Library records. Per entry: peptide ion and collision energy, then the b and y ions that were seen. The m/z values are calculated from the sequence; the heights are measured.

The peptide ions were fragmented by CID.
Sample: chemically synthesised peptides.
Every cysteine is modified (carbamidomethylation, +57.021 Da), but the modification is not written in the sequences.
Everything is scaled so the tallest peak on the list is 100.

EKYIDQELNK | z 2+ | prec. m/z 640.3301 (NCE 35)
<pre>
(258.1448 3) b2
(261.1557 3) y2
(374.2398 3) y3
(389.1925 1) b6²⁺
(421.2082 7) b3
(430.2296 1) y7²⁺
(503.2824 4) y4
(511.7613 1) y8²⁺
(534.2922 4) b4
(567.2773 1) b9²⁺
(575.8088 5) y9²⁺
(631.3409 100) y5
(649.3192 9) b5
(746.3679 19) y6
(777.3777 1) b6
(859.4520 13) y7
(906.4203 1) b7
(1019.5044 2) b8
(1022.5153 26) y8
(1133.5474 2) b9
(1150.6102 1) y9
</pre>

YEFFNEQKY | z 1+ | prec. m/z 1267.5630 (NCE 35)
<pre>
(438.2347 8) y3
(440.1816 16) b3
(567.2773 10) y4
(587.2500 7) b4
(681.3203 27) y5
(701.2930 11) b5
(828.3887 25) y6
(830.3356 51) b6
(958.3941 53) b7
(975.4570 100) y7
(1086.4891 32) b8
(1104.4996 22) y8
</pre>

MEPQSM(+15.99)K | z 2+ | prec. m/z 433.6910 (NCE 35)
<pre>
(147.1128 3) y1
(255.1230 3) y4²⁺
(261.0904 53) b2
(294.1482 3) y2
(303.6494 25) y5²⁺
(358.1431 5) b3
(368.1707 1) y6²⁺
(381.1802 3) y3
(486.2017 2) b4
(509.2388 1) y4
(573.2337 2) b5
(606.2916 100) y5
(720.2691 2) b6
(735.3342 4) y6
</pre>

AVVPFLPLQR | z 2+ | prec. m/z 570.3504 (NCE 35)
<pre>
(171.1128 2) b2
(175.1190 1) y1
(270.1812 8) b3
(303.1775 1) y2
(313.7029 1) y5²⁺
(367.2340 1) b4
(387.2371 1) y6²⁺
(416.2616 1) y3
(435.7634 100) y7²⁺
(485.2976 26) y8²⁺
(513.3143 9) y4
(514.3024 2) b5
(534.8318 1) y9²⁺
(626.3984 3) y5
(627.3865 6) b6
(724.4392 1) b7
(773.4669 1) y6
(837.5233 1) b8
(870.5196 31) y7
(965.5818 1) b9
(969.5880 1) y8
</pre>

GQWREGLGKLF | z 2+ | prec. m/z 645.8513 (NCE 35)
<pre>
(186.0873 1) b2
(279.1703 4) y2
(289.1891 1) y5²⁺
(329.1588 1) b5²⁺
(372.1666 1) b3
(382.2211 1) y7²⁺
(407.2653 1) y3
(414.2116 1) b7²⁺
(442.7223 1) b8²⁺
(460.2716 1) y8²⁺
(464.2867 3) y4
(506.7698 10) b9²⁺
(528.2678 3) b4
(553.3113 3) y9²⁺
(563.3118 100) b10²⁺
(577.3708 1) y5
(617.3406 1) y10²⁺
(634.3923 2) y6
(657.3104 3) b5
(714.3318 2) b6
(763.4349 1) y7
(827.4158 22) b7
(884.4373 13) b8
(919.5359 1) y8
(1012.5323 14) b9
(1105.6152 2) y9
(1125.6163 1) b10
</pre>

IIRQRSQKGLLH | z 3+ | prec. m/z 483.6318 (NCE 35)
<pre>
(156.0768 18) y1
(192.1419 1) b3²⁺
(220.1368 1) y4²⁺
(227.1754 1) b2
(269.1608 3) y2
(284.1843 1) y5²⁺
(334.2217 2) b5²⁺
(348.2136 1) y6²⁺
(377.7378 1) b6²⁺
(382.2449 1) y3
(383.2765 1) b3
(439.2664 1) y4
(441.7670 2) b7²⁺
(469.7802 2) y8²⁺
(505.8145 3) b8²⁺
(511.3351 1) b4
(533.8094 1) y9²⁺
(534.3253 3) b9²⁺
(567.3613 1) y5
(590.8673 13) b10²⁺
(611.8600 1) y10²⁺
(647.4093 100) b11²⁺
(667.4362 1) b5
(668.4020 1) y11²⁺
(695.4199 1) y6
(754.4683 1) b6
(782.4519 1) y7
(882.5268 1) b7
(938.5530 1) y8
(1067.6432 1) b9
</pre>

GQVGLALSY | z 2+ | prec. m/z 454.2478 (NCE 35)
<pre>
(182.0812 100) y1
(186.0873 16) b2
(269.1132 26) y2
(285.1557 1) b3
(342.1772 5) b4
(382.1973 7) y3
(526.2984 4) b6
(566.3184 4) y5
(623.3399 1) y6
(639.3824 1) b7
(722.4083 21) y7
(726.4145 41) b8
(850.4669 1) y8
</pre>

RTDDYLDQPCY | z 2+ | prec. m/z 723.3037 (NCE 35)
<pre>
(258.1561 10) b2
(326.1403 1) b5²⁺
(342.1118 6) y2
(373.1830 1) b3
(382.6823 1) b6²⁺
(439.1646 83) y3
(440.1958 8) b7²⁺
(488.2100 2) b4
(504.2251 1) b8²⁺
(552.7515 3) b9²⁺
(567.2231 9) y4
(632.7668 20) b10²⁺
(651.2733 5) b5
(682.2501 7) y5
(764.3574 17) b6
(795.3342 3) y6
(879.3843 17) b7
(958.3975 1) y7
(1007.4429 100) b8
(1073.4244 1) y8
(1104.4956 1) b9
(1188.4514 1) y9
(1264.5262 1) b10
</pre>

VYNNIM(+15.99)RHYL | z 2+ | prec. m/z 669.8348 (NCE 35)
<pre>
(263.1390 2) b2
(295.1652 15) y2
(368.1840 1) y5²⁺
(377.1819 4) b3
(432.2242 9) y3
(454.2263 2) b7²⁺
(491.2249 8) b4
(522.7558 67) b8²⁺
(538.7689 43) y8²⁺
(588.3253 23) y4
(604.2875 100) b9²⁺
(604.3090 100) b5
(620.3006 21) y9²⁺
(735.3607 13) y5
(751.3444 2) b6
(848.4447 7) y6
(907.4454 9) b7
(962.4877 8) y7
(1044.5044 18) b8
(1076.5305 6) y8
(1239.5939 1) y9
</pre>

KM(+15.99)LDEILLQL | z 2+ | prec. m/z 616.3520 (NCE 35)
<pre>
(260.1605 24) y2
(276.1376 1) b2
(373.2445 16) y3
(389.2217 3) b3
(430.2333 28) b7²⁺
(486.7754 82) b8²⁺
(504.2487 5) b4
(550.8046 100) b9²⁺
(599.4127 8) y5
(633.2913 7) b5
(728.4553 3) y6
(746.3753 40) b6
(843.4822 1) y7
(859.4594 98) b7
(956.5663 1) y8
(972.5435 76) b8
(1100.6021 4) b9
(1103.6017 1) y9
</pre>

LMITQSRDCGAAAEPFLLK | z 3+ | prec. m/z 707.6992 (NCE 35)
<pre>
(245.1318 4) b2
(260.1969 2) y2
(358.2159 4) b3
(373.2809 3) y3
(409.2445 2) y7²⁺
(459.2636 3) b4
(473.2448 3) b8²⁺
(480.2816 3) y9²⁺
(520.3494 3) y4
(553.2601 6) b9²⁺
(581.7708 9) b10²⁺
(587.3221 11) b5
(588.8077 7) y11²⁺
(617.2894 40) b11²⁺
(617.4021 40) y5
(646.3212 35) y12²⁺
(652.8079 25) b12²⁺
(674.3542 12) b6
(724.3718 10) y13²⁺
(746.4447 34) y6
(752.8478 12) b14²⁺
(767.8878 30) y14²⁺
(801.3741 2) b15²⁺
(817.4818 39) y7
(830.4553 10) b7
(831.9171 23) y15²⁺
(874.9084 6) b16²⁺
(882.4409 63) y16²⁺
(888.5189 34) y8
(931.4504 11) b17²⁺
(938.9829 100) y17²⁺
(945.4822 5) b8
(959.5560 18) y9
(987.9924 10) b18²⁺
(1004.5032 6) y18²⁺
(1016.5775 7) y10
(1105.5128 3) b9
(1162.5343 1) b10
(1176.6082 1) y11
(1233.5714 2) b11
(1375.6456 1) b13
(1504.6882 1) b14
</pre>

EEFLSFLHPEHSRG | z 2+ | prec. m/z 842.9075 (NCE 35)
<pre>
(259.0925 1) b2
(319.1725 2) y3
(406.1609 4) b3
(410.1964 2) y7²⁺
(456.2314 12) y4
(502.2478 1) b8²⁺
(519.2449 3) b4
(540.2727 4) y9²⁺
(550.7742 1) b9²⁺
(583.7887 4) y10²⁺
(585.2739 4) y5
(606.2770 3) b5
(615.2955 2) b10²⁺
(640.3307 9) y11²⁺
(682.3267 100) y6
(713.8649 15) y12²⁺
(727.3409 3) b12²⁺
(753.3454 9) b6
(778.3862 10) y13²⁺
(805.3915 16) b13²⁺
(819.3856 49) y7
(866.4294 6) b7
(932.4697 15) y8
(1003.4883 34) b8
(1079.5381 22) y9
(1100.5411 1) b9
(1166.5702 15) y10
(1229.5837 4) b10
(1279.6542 1) y11
(1366.6426 5) b11
(1426.7227 1) y12
(1453.6747 1) b12
(1555.7653 2) y13
</pre>